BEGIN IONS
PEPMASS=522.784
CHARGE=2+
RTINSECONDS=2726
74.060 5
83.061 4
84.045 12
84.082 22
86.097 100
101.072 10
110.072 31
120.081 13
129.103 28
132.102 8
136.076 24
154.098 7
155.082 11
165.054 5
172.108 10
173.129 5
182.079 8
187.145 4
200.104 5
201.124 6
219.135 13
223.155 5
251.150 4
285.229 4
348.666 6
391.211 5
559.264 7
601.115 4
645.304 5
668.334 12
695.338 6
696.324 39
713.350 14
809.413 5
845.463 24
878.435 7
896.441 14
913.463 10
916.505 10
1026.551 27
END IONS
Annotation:
84.045  Imm-Q-NH3
86.097  Imm-L/I
101.072  a1
110.072  Imm-H
132.102  y1
136.076  Imm-Y
172.108  a2
200.104  b2
201.124  y2-H2O
219.135  y2
223.155  internal HI-CO
251.150  internal HI
348.666  b6-NH3²⁺
559.264  b5-NH3
695.338  b6-H2O
696.324  b6-NH3
713.350  b6
809.413  b7-NH3
845.463  y7
896.441  b8-NH3
913.463  b8
916.505  y8
Best candidate: QAGYRHISL
Probability correct: 0.99
Other possibilities: -
Mods: none | Backbone bonds with an ion: 5 of 8 | Protein's organism: Homo sapiens | Measured neutral mass: 1043.553 Da | Stretches of unproven order: G3-H6

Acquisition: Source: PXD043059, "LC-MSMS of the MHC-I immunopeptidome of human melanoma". The analysed material came from Homo sapiens. Sample conditions: extract: MHC class I immunoprecipitated peptides. Note that the peptides were measured with no protease digestion. Recorded on orbitrap.